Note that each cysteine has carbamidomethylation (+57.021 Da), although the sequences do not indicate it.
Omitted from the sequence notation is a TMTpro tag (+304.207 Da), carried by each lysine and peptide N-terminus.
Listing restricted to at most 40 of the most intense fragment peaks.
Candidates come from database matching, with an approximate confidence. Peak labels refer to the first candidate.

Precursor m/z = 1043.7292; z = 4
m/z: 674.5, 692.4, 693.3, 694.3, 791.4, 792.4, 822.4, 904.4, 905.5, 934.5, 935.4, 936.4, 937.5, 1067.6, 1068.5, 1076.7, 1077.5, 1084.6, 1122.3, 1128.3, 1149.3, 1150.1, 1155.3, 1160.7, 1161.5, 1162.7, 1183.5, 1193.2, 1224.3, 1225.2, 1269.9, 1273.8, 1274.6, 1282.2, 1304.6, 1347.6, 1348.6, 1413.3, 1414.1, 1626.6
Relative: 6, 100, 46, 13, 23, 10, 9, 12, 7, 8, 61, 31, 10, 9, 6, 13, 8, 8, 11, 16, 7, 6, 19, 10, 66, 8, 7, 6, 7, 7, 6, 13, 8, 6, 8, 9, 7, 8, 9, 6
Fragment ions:
- 692.4: y6
- 1161.5: b7
- 935.4: b5
- 936.4: b5+i
- 791.4: y7
- 904.4: y8
- 792.4: y7+i
- 822.4: b4
- 1067.6: y9
- 1162.7: b7+i
- 1413.3: y26^2
- 934.5: b13^2
- 1225.2: y23^2
- 1183.5: b18-H2O^2
- 1149.3: b17^2
- 905.5: y8+i
- 1068.5: y9+i
Putative IDs:
1. CVEELPEWNFDGSSTLQSEGSN(deam)SDMYLVPAAMFR, 20%
2. CVEELPEWN(deam)FDGSSTLQSEGSNSDMYLVPAAMFR, 10%
3. CVEELPEWNFDGSSTLQ(deam)SEGSNSDMYLVPAAMFR, 5%
The site of the modification is ambiguous.

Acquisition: Sample source (organism): Homo sapiens. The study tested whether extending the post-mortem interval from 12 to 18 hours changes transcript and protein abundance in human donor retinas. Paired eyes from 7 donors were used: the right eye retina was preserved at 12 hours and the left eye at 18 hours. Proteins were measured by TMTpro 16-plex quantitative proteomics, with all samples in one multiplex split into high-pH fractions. Retina punches were lysed in SDS/TEAB by bead beating and sonication, then S-Trap trypsin digested and TMTpro 16-plex labelled. The mixture was split into 20 online high-pH fractions, then run on low-pH 140-min RP LC on an Orbitrap Eclipse with SPS-MS3. Sample details: material: retina (macular punch inferior to fovea); mixed in multiplex: post-mortem interval 12 h and 18 h, 7 donors; fraction: high pH fraction 24% acetonitrile. The peptides result from digestion with trypsin. Run on Orbitrap Eclipse, fragmented with CID. Fragment masses are of low resolution, good to about 0.5 m/z.